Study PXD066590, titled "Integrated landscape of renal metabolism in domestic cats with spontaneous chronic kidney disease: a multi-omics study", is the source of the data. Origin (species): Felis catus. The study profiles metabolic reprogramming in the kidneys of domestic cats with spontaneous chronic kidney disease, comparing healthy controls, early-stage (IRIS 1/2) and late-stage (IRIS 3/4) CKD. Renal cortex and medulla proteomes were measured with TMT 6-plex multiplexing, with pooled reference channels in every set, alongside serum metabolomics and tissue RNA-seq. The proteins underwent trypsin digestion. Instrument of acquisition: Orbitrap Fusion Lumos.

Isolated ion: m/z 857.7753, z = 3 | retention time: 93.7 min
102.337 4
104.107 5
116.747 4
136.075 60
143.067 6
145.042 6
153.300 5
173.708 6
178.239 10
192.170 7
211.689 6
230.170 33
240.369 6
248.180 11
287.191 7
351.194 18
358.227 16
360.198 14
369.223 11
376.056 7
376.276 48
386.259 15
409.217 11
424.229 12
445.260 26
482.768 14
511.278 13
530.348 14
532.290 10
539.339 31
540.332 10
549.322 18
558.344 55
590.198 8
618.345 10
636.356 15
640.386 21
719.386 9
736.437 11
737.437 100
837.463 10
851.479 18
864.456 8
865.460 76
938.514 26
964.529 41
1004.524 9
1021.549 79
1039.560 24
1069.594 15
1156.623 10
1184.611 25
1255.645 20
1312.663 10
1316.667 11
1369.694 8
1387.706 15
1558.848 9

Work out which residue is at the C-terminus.
K = lysine.

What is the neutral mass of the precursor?
The m/z less the proton mass (1.00728), all multiplied by 3, is 2570.304 Da.

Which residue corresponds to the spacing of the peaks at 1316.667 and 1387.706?
The gap is 71.039, which matches alanine (A), residue mass 71.037.

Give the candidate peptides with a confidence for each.
(tmt)-GVYSTQVGYAGGYTSNPTYK(tmt)
Probability: 0.99

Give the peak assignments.
136.075 imm Y, 230.170 tag ion, 287.191 b1, 369.223 y4^2+, 376.276 y1, 386.259 b2, 511.278 y7-H2O^2+, 539.339 y2, 549.322 b3, 618.345 b4-H2O, 636.356 b4, 640.386 y3, 719.386 b5-H2O, 737.437 y4, 837.463 a6, 851.479 y5, 865.460 b6, 938.514 y6, 964.529 b7, 1004.524 b8-NH3, 1021.549 b8, 1039.560 y7, 1156.623 a9, 1184.611 b9, 1255.645 b10, 1312.663 b11, 1316.667 y10, 1369.694 b12, 1387.706 y11